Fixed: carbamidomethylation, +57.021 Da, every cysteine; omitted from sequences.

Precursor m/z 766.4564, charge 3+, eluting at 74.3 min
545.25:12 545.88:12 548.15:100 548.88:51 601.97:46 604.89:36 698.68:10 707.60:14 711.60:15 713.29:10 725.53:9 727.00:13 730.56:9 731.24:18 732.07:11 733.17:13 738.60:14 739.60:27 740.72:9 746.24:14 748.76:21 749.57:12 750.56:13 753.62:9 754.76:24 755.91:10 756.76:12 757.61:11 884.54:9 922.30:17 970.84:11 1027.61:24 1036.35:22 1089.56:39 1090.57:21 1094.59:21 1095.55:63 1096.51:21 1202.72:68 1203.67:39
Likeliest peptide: LLAGVTIAHGGVIPNIN(+0.98)SVLLPK [favoured, 70%]; else LLAGVTIAHGGVIPN(+0.98)INSVLLPK [outside chance, 10%]; else other [outside chance, 20%]
Localization is not certain.
Measured neutral mass: 2296.347 Da
Marked peaks, assuming the first: 884.54 -> y8 | 1095.55 -> y10 | 604.89 -> y11(2+) | 711.60 -> y14(2+) | 1036.35 -> y21(2+) | 739.60 -> b8 | 1089.56 -> b12 | 545.25 -> b12(2+) | 1202.72 -> b13 | 601.97 -> b13(2+) | 707.60 -> b15(2+) | 740.72 -> b8 iso1 | 1090.57 -> b12 iso1 | 1096.51 -> y10 iso1 | 1203.67 -> b13 iso1

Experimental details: Protease for the digest: trypsin. Peptides were fragmented with CID. MS2 resolution: low (0.5 m/z tolerance).